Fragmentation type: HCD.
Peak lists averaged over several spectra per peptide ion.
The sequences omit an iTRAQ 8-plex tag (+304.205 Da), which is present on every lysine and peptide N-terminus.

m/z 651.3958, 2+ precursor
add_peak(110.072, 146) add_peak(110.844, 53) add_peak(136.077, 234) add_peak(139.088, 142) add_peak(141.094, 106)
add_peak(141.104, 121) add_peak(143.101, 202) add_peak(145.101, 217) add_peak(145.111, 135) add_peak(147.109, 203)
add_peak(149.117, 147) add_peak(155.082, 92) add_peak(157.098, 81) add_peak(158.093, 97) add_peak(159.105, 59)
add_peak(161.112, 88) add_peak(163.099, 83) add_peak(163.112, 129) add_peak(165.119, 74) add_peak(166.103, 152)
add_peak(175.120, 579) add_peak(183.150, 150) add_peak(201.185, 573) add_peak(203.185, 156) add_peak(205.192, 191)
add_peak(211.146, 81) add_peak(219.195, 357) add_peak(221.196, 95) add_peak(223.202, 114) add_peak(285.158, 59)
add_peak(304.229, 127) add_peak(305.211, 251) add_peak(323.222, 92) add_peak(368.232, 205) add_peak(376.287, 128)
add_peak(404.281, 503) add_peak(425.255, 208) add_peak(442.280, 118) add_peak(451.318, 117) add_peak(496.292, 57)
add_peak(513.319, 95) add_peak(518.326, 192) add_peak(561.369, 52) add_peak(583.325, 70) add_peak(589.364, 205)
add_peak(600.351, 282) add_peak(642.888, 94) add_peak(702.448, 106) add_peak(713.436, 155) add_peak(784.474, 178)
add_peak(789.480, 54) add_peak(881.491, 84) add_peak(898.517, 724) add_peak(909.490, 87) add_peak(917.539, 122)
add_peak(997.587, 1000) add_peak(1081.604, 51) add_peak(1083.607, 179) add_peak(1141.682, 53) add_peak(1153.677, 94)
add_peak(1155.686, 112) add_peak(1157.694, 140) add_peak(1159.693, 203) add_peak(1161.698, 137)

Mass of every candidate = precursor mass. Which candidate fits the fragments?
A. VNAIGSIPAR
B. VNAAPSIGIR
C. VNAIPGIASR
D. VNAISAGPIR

(D)

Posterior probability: 0.99
Assignments: y1 +R = 175.120, y4 +GPI = 442.280, y5 +A = 513.319, y6 +S = 600.351, y7 +I = 713.436, y8 +A = 784.474, y9 +N = 898.517, b1 +V = 404.281, b2 +N = 518.326, b3 +A = 589.364, b4 +I = 702.448, b5 +S = 789.480, b7 +AG = 917.539, y1-17 = 158.093, y3-17 = 368.232, y4-17 = 425.255, y5-17 = 496.292, y6-17 = 583.325, y9-17 = 881.491, a1 = 376.287, a3 = 561.369, p-17(2+) = 642.888, GP internal = 155.082, PI-28 internal = 183.150, PI internal = 211.146, cleaved tag = 305.211